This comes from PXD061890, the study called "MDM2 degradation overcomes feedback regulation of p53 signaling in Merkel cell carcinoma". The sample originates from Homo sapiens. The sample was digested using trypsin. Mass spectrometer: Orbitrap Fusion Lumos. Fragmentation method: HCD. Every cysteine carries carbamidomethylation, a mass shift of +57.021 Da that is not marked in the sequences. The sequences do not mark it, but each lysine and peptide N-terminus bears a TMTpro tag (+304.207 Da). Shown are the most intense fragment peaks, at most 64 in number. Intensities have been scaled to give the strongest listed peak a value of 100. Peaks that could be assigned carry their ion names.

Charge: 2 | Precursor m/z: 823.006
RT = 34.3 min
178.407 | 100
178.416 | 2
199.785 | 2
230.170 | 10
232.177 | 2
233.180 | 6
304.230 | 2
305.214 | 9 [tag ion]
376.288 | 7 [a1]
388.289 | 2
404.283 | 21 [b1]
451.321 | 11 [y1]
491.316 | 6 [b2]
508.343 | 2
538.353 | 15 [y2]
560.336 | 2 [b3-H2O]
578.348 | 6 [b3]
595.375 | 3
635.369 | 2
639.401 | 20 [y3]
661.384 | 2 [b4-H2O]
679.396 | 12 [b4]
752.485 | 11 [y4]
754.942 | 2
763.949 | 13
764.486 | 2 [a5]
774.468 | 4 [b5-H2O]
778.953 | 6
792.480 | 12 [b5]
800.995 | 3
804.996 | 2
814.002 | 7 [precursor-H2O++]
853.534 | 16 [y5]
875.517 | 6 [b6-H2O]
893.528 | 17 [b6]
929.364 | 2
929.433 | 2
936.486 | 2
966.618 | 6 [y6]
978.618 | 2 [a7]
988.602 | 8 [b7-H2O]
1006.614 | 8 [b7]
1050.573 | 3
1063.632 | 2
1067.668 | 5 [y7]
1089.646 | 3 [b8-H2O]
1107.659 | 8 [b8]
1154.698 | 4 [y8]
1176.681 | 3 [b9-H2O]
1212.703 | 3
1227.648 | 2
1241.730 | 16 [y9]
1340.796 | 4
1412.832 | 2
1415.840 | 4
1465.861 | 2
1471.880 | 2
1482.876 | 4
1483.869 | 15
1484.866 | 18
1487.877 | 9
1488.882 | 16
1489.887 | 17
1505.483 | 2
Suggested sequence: VSSTLTLTSK
How sure: 99%
Calculated mass: 1643.9955 Da; Explained intensity: 48%; Backbone bonds with an ion: 9 of 9; Species: Homo sapiens; Stretches of unproven order: none